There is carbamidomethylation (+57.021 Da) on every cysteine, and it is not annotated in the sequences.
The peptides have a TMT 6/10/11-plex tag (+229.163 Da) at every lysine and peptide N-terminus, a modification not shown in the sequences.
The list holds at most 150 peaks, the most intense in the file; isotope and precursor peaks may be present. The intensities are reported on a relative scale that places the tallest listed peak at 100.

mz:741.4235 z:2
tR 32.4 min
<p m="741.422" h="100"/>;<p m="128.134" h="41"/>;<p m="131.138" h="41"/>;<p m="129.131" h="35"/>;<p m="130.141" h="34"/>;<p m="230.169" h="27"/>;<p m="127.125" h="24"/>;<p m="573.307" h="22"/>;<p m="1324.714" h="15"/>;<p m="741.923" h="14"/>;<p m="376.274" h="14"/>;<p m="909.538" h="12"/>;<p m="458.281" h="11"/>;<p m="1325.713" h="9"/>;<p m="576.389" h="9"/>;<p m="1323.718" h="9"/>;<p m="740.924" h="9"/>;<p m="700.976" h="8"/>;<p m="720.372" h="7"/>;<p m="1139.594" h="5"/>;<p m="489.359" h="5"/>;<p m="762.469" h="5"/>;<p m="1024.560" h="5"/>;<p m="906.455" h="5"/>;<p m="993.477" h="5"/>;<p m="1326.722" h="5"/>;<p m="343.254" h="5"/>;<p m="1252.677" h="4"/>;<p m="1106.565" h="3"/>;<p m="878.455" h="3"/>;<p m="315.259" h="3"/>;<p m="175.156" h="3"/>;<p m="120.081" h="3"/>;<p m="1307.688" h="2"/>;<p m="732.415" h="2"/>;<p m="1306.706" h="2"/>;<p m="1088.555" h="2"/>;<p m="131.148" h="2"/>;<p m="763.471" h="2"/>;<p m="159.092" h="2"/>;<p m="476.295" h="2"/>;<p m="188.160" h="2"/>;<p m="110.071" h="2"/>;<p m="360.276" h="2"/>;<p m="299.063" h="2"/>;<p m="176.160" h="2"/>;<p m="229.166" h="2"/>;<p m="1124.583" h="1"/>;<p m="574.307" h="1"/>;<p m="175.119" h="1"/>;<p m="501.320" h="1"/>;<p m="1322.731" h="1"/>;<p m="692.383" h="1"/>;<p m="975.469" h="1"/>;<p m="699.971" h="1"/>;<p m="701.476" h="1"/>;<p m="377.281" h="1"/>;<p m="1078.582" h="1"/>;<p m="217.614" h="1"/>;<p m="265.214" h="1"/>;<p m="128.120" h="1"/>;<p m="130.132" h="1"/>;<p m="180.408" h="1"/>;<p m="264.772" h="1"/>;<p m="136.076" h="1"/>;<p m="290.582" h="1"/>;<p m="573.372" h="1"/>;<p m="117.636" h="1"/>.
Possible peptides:
#1 LDDFWSLK (99%)
Modified residues: only the fixed ones | Formula: C65[13C]8H110N12[15N]2O18 | Calculated monoisotopic mass: 1480.8332 Da | Precursor mass error: -0.5 ppm | Precursor neutral mass: 1480.832 Da | Stretches of unproven order: none
Annotation:
  120.081 Imm-F
  127.125 tag reporter
  128.134 tag reporter
  129.131 tag reporter
  130.132 tag reporter
  130.141 tag reporter
  131.138 tag reporter
  131.148 tag reporter
  159.092 Imm-W
  230.169 whole tag
  315.259 a1
  343.254 b1
  376.274 y1
  377.281 y1 iso1
  458.281 b2
  489.359 y2
  573.307 b3
  574.307 b3 iso1
  576.389 y3
  692.383 a4
  720.372 b4
  732.415 precursor-18^2
  741.422 precursor^2
  741.923 precursor^2 iso1
  762.469 y4
  763.471 y4 iso1
  878.455 a5
  906.455 b5
  909.538 y5
  975.469 b6-18
  993.477 b6
  1024.560 y6
  1078.582 a7
  1088.555 b7-18
  1106.565 b7
  1139.594 y7

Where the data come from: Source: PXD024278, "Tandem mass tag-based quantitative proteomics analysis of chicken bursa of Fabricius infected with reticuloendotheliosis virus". Organism: Gallus gallus. Experimental condition: strain: specific-pathogen-free chicken; material: bursa of Fabricius; fraction: 5. Protease for the digest: trypsin. Fragmentation: HCD; instrument: Q Exactive Plus.